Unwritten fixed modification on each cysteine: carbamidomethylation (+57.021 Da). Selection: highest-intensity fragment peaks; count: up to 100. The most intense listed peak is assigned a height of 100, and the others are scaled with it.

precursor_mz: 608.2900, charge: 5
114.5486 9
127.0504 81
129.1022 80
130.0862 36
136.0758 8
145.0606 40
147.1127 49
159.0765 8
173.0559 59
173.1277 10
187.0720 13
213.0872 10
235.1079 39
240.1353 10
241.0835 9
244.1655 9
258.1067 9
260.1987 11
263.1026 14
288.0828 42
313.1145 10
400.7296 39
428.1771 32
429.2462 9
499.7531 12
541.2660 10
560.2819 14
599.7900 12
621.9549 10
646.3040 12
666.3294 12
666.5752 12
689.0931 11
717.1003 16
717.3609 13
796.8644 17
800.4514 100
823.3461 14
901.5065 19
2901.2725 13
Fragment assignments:
  129.1022 y1-H2O
  130.0862 y1-NH3
  145.0606 a2
  147.1127 y1
  159.0765 internal-DA-CO
  173.0559 b2
  187.0720 internal-DA
  258.1067 internal-QE
  260.1987 y2
  288.0828 b3
  400.7296 y7^2
  428.1771 internal-PSQD
  541.2660 internal-PSQDI
  796.8644 b14^2
  800.4514 y7
  901.5065 y8
Best match: GDDAQEKPKVEHEEGDDKETPSQDIIK
Match probability: 90%
Elemental formula: C126H201N35O52
Calculated monoisotopic mass: 3036.4160 Da
Mass error: -0.8 ppm
Matched intensity: 60%
Observed mass: 3036.414 Da

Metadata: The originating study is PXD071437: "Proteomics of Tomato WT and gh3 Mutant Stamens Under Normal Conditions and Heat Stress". The sample was taken from Solanum lycopersicum. Recorded for this sample: strain: Micro-Tom; material: stamens from 10 mm floral buds. Protease used: trypsin. Instrument for these spectra: Q Exactive.